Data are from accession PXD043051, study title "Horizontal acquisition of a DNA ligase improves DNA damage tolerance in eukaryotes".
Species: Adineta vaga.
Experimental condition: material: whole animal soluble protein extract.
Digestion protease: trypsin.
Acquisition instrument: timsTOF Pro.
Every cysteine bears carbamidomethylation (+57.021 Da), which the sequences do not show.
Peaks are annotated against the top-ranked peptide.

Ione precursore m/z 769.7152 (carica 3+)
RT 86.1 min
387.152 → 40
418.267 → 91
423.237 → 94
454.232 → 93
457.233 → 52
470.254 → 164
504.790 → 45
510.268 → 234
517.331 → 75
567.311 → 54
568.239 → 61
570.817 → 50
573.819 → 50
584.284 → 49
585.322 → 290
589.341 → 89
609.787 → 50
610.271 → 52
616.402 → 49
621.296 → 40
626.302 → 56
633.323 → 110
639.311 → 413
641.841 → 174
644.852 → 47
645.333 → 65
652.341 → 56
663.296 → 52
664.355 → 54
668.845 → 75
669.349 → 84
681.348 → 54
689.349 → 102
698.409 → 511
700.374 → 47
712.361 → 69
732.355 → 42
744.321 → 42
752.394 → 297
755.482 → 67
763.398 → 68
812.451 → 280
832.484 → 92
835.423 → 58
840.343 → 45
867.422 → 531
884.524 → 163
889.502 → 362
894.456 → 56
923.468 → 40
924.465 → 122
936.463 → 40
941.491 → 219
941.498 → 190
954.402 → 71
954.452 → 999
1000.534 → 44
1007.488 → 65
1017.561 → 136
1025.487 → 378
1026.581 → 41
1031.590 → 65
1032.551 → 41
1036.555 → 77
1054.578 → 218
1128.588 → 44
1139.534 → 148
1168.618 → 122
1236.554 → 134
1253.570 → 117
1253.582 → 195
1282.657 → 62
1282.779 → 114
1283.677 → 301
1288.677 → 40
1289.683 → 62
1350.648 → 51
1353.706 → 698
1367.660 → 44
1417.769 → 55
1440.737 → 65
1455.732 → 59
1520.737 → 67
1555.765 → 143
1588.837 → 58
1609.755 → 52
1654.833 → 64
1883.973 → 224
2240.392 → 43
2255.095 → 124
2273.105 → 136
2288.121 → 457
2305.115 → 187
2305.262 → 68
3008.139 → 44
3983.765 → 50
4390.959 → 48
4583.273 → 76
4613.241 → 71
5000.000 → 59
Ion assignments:
y3 +TFR: 423.237
y4 +S: 510.268
y5 +E: 639.311
y6 +L: 752.394
y7 +D: 867.422
y8 +S: 954.452
y9 +A: 1025.487
y10 +N: 1139.534
y11 +N: 1253.570
y14 +NEL: 1609.755
b5: 585.322
b6 +I: 698.409
b7 +N: 812.451
b8 +E: 941.491
b9 +L: 1054.578
b10 +N: 1168.618
b11 +N: 1282.657
b11^2: 641.841
b12 +A: 1353.706
b13 +S: 1440.737
b14 +D: 1555.765
y5-H2O: 621.296
y9-H2O: 1007.488
y11-NH3: 1236.554
b4-H2O: 454.232
b5-H2O: 567.311
b8-NH3: 924.465
b9-H2O: 1036.555
b11-NH3^2: 633.323
b12-NH3^2: 668.845
b13-NH3^2: 712.361
a9: 1026.581
int LDDI: 457.233
b12-NH3^2 M+1: 669.349
First choice: KLDDIINELNNASDLESTFR
Probability: 0.90
Lower-ranked matches: none
Modifications: none
Calculated monoisotopic mass: 2306.1390 Da
Mass error: -6.6 ppm
Bond coverage: 13 of 19
Residues whose order the peaks leave open: K1-I5, T18-R20